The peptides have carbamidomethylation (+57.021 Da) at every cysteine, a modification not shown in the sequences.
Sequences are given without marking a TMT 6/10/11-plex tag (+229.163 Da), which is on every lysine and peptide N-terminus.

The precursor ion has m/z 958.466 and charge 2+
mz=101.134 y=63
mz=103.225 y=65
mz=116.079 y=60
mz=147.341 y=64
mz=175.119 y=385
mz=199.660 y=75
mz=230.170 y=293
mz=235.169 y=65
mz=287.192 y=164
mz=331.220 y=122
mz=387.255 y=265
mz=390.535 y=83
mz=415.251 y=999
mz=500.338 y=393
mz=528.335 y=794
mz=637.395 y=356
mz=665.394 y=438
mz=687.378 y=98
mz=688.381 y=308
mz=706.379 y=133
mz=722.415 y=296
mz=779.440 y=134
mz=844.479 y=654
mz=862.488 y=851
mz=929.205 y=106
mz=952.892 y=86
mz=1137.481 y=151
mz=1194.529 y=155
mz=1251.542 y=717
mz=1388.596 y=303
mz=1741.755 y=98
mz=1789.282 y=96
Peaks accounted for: y1+ = 175.119 | y13+ = 1251.542 | y14+ = 1388.596 | b1+ = 287.192 | b2+ = 415.251 | b3+ = 528.335 | b4+ = 665.394 | b5+ = 722.415 | b6+ = 779.440 | a2+ = 387.255 | a3+ = 500.338 | a4+ = 637.395 | intact tag = 230.170
Top hit: GQLHGGPSSCSATGTNR
Match confidence: 90%
Modifications: only the fixed ones
Molecular formula: C73[13C]4H127N26[15N]O28S
Bonds covered: 7 of 16
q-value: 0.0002
Observed mass: 1914.917 Da
Termini: one end was not made by the enzyme
Order taken from the database: P7-N16

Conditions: The sample was prepared from Homo sapiens. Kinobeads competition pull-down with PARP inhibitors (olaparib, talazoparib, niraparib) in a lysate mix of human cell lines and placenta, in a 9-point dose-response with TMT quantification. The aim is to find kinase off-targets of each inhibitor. Recorded for this sample: material: lysate mix of HEK293, K-562, HepG2 cells and placenta; method: kinobeads pull-down, TMT labelled. The protein sample was treated with trypsin for digestion.